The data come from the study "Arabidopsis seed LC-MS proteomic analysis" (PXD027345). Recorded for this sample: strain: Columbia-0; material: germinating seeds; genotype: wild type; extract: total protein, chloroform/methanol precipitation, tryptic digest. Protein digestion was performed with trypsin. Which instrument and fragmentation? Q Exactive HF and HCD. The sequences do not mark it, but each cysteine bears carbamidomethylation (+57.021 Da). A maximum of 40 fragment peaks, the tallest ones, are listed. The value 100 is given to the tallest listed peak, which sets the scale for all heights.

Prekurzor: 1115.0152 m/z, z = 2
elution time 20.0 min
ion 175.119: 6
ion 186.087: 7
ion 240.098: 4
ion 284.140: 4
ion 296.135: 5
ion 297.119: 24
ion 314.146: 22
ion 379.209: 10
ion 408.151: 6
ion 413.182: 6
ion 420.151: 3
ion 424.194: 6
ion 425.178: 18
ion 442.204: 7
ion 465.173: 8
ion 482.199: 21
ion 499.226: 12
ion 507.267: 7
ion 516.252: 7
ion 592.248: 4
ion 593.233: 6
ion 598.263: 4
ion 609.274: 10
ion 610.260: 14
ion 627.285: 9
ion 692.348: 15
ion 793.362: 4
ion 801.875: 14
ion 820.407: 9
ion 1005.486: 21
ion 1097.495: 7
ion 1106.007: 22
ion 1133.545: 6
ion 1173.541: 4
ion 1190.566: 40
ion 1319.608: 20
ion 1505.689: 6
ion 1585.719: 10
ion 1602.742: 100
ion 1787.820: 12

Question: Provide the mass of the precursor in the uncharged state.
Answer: By the relation M = (m/z − 1.00728) × 2, M is 2228.016 Da.

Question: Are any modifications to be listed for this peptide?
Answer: The answer is no.

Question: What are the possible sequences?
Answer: QGQQGQPWEGQGQQGQQGFR
Confidence: almost certain, 99%

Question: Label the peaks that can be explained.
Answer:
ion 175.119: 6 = y1
ion 186.087: 7 = b2
ion 240.098: 4 = n/a
ion 284.140: 4 = PW internal
ion 296.135: 5 = b3-H2O
ion 297.119: 24 = b3-NH3
ion 314.146: 22 = b3
ion 379.209: 10 = y3
ion 408.151: 6 = n/a
ion 413.182: 6 = PWE internal
ion 420.151: 3 = n/a
ion 424.194: 6 = b4-H2O
ion 425.178: 18 = b4-NH3
ion 442.204: 7 = b4
ion 465.173: 8 = n/a
ion 482.199: 21 = b5-NH3
ion 499.226: 12 = b5
ion 507.267: 7 = y4
ion 516.252: 7 = n/a
ion 592.248: 4 = n/a
ion 593.233: 6 = n/a
ion 598.263: 4 = PWEGQ internal
ion 609.274: 10 = b6-H2O
ion 610.260: 14 = b6-NH3
ion 627.285: 9 = b6
ion 692.348: 15 = y6
ion 793.362: 4 = y14-NH3^2+
ion 801.875: 14 = y14^2+
ion 820.407: 9 = y7
ion 1005.486: 21 = y9
ion 1097.495: 7 = n/a
ion 1106.007: 22 = precursor-H2O^2+
ion 1133.545: 6 = y10
ion 1173.541: 4 = y11-NH3
ion 1190.566: 40 = y11
ion 1319.608: 20 = y12
ion 1505.689: 6 = y13
ion 1585.719: 10 = y14-NH3
ion 1602.742: 100 = y14
ion 1787.820: 12 = y16

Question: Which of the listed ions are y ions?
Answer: y1, y3, y4, y6, y7, y9, y10, y11, y12, y13, y14 and y16.

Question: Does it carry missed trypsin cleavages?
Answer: No missed cleavages.

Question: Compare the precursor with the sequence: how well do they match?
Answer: The error is +2.3 ppm relative to the theoretical m/z of 1115.0126.

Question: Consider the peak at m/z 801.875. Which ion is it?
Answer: The peak at m/z 801.875 belongs to y14^2+, i.e. the last 14 residues (PWEGQGQQGQQGFR), charge 2+.